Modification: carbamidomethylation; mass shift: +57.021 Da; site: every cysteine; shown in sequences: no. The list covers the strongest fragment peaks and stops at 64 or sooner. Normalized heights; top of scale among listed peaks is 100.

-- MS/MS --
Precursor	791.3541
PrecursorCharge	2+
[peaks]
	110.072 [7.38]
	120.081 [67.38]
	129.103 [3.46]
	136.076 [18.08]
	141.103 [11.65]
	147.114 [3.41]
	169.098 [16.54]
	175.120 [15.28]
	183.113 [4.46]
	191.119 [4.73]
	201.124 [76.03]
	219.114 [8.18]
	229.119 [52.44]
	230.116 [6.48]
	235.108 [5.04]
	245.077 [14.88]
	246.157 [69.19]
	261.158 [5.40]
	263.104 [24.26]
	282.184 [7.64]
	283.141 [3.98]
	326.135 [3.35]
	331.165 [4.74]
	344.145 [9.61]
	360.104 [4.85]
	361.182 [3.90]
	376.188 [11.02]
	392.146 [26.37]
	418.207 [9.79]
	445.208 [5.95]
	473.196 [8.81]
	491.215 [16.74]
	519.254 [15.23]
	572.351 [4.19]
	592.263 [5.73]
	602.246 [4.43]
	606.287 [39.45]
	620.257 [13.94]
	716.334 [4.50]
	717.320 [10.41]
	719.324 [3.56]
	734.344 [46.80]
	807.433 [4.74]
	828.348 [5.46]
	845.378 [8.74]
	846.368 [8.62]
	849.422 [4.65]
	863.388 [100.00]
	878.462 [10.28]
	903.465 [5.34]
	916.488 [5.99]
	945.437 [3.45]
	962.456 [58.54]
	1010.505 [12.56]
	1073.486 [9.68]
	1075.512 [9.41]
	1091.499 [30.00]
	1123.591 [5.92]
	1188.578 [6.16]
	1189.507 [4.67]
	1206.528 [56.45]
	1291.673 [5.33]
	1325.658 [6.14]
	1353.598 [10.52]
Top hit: DLFDEVEQSTGDAR - very high
Mods: none; Molecular formula: C65H100N18O28; Bonds covered: 12 of 13; Measured neutral mass: 1580.694 Da; Residues whose order the peaks leave open: D1-L2
Annotated peaks:
F immonium	120.08
y1	175.12
a2	201.12
b2	229.12
FD-CO internal	235.11
DE internal	245.08
y2	246.16
FD internal	263.10
DEV-H2O internal	326.14
DEV internal	344.15
y3	361.18
b3	376.19
FDE internal	392.15
y4	418.21
b4	491.22
y5	519.25
a5	592.26
b5-H2O	602.25
y6	606.29
b5	620.26
y7-H2O	716.33
y7-NH3	717.32
b6	719.32
y7	734.34
y8-H2O	845.38
y8-NH3	846.37
y8	863.39
y9-NH3	945.44
y9	962.46
y10-H2O	1073.49
y10	1091.50
y11-NH3	1189.51
y11	1206.53
y12	1353.60

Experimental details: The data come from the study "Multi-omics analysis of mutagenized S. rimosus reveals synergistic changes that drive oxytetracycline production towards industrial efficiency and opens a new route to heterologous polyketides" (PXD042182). The biological source of the sample is Streptomyces rimosus subsp. rimosus. Peptides were generated by digestion with trypsin. Note that the instrument was Q Exactive HF. The software merged each recognised isotope cluster into one peak at charge 1.